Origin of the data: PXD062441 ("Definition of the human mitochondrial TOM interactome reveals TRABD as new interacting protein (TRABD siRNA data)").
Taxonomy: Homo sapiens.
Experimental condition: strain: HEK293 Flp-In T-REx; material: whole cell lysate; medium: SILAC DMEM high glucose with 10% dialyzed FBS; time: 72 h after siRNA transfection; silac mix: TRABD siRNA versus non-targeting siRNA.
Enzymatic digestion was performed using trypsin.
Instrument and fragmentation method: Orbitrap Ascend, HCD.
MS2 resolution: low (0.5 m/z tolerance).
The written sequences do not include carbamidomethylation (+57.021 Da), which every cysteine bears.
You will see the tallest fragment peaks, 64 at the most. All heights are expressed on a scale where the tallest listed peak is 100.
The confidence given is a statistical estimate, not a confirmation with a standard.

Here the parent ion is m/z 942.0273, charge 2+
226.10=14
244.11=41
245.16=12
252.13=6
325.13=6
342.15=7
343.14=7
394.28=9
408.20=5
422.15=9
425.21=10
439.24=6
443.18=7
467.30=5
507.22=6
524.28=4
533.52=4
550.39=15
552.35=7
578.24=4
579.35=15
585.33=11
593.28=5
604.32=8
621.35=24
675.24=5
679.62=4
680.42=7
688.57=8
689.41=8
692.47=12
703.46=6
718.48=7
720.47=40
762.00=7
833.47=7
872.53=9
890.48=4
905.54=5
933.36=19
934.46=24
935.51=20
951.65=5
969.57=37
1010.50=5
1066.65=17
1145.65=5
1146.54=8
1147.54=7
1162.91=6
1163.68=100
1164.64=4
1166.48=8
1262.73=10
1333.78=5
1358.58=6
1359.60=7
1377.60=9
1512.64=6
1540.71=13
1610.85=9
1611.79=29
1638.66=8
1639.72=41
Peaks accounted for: [(252.13, "y2 +PK[Label:13C(6)15N(2)]"), (579.35, "y5 +PTE"), (872.53, "y8 +PPV"), (969.57, "y9 +P"), (1066.65, "y10 +P"), (1163.68, "y11 +P"), (1262.73, "y12 +V"), (1333.78, "y13 +A"), (226.10, "b3 +PAG"), (422.15, "b5 +PV"), (550.39, "b6 +Q"), (621.35, "b7 +A"), (720.47, "b8 +V"), (951.65, "y9-18"), (1145.65, "y11-18"), (604.32, "b7-17"), (703.46, "b8-17"), (394.28, "a5"), (593.28, "a7"), (692.47, "a8"), (933.36, "precursor-18(2+)"), (1164.64, "y11 isotope")]
Sequence: PAGPVQAVPPPPPVPTEPK[Label:13C(6)15N(2)]
Probability: 0.99
Modified residues: a heavy SILAC label on K19 | Calculated monoisotopic mass: 1882.0444 Da | Bond coverage: 10 of 18 | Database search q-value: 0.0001 | Taxon: Homo sapiens | Precursor neutral mass: 1882.040 Da | Residues whose order the peaks leave open: P1-G3, P4-V5, P12-V14, P15-E17, P18-K19